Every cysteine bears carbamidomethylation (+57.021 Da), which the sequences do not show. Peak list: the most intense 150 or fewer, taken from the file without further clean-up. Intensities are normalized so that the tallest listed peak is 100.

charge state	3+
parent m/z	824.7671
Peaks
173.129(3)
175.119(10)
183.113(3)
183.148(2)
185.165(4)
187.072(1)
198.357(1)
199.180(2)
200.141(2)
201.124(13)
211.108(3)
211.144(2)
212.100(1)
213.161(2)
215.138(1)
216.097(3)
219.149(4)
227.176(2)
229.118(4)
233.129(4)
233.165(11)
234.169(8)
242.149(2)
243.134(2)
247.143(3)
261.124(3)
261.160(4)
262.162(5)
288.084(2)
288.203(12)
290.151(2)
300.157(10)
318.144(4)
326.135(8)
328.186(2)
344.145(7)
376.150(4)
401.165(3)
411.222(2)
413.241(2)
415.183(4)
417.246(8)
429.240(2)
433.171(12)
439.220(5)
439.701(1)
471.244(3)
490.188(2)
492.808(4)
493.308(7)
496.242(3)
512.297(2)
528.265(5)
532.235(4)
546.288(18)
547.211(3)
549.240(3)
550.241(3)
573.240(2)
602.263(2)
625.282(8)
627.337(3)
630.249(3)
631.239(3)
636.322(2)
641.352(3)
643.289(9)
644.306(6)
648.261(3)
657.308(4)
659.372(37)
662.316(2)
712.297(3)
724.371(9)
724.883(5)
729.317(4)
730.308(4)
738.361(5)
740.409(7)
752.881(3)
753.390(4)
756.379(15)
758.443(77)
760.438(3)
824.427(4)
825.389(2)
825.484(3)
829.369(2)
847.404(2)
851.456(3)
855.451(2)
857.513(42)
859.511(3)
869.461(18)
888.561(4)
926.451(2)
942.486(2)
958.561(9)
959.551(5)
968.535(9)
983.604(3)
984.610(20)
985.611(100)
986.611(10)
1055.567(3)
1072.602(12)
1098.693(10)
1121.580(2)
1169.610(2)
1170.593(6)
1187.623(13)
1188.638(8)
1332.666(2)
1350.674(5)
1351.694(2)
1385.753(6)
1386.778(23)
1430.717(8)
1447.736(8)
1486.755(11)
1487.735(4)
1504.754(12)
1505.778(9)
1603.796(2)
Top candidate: EVDLGELLVGPYDNTVVLEELR
P(correct): 0.99
Calculated monoisotopic mass: 2471.2795 Da
Error: -0.0 ppm
Share of listed intensity explained: 56%
Cleavages seen: 18 of 21
Protein match: Collagen alpha-1(XII) chain (col12a1a, A0AB32TBL0)
Residues: 1122-1143
Species: Danio rerio
Precursor neutral mass: 2471.279 Da
Residues the ladder does not order: E1-V2, L4-E6
Peak assignments: 175.119 -> y_1+ | 288.203 -> y_2+ | 417.246 -> y_3+ | 546.288 -> y_4+ | 659.372 -> y_5+ | 758.443 -> y_6+ | 857.513 -> y_7+ | 958.561 -> y_8+ | 1072.602 -> y_9+ | 1187.623 -> y_10+ | 1350.674 -> y_11+ | 1447.736 -> y_12+ | 724.371 -> y_12++ | 1504.754 -> y_13+ | 752.881 -> y_13++ | 229.118 -> b_2+ | 344.145 -> b_3+ | 643.289 -> b_6+ | 756.379 -> b_7+ | 869.461 -> b_8+ | 968.535 -> b_9+ | 641.352 -> y_5-H2O+ | 1055.567 -> y_9-NH3+ | 1169.610 -> y_10-H2O+ | 1170.593 -> y_10-NH3+ | 1332.666 -> y_11-H2O+ | 1430.717 -> y_12-NH3+ | 1486.755 -> y_13-H2O+ | 1487.735 -> y_13-NH3+ | 211.108 -> b_2-H2O+ | 326.135 -> b_3-H2O+ | 439.220 -> b_4-H2O+ | 496.242 -> b_5-H2O+ | 625.282 -> b_6-H2O+ | 738.361 -> b_7-H2O+ | 851.456 -> b_8-H2O+ | 201.124 -> a_2+ | 185.165 -> internal LV-CO | 187.072 -> internal GE | 199.180 -> internal LL-CO | 213.161 -> internal LV | 215.138 -> internal EL-CO | 216.097 -> internal NT | 227.176 -> internal LL | 233.129 -> internal PY-CO | 243.134 -> internal EL | 261.124 -> internal PY | 300.157 -> internal LGE | 318.144 -> internal GPY | 328.186 -> internal VDL | 376.150 -> internal PYD | 413.241 -> internal LGEL | 415.183 -> internal DLGE | 433.171 -> internal GPYD | 471.244 -> internal VLEE

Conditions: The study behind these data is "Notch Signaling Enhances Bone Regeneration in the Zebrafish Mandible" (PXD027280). The sample derives from Danio rerio. Sample details: material: regenerating mandible tissue. Proteins were subjected to digestion with trypsin. The spectra were recorded on Q Exactive HF. Note that fragments of known charge are reported as if singly charged.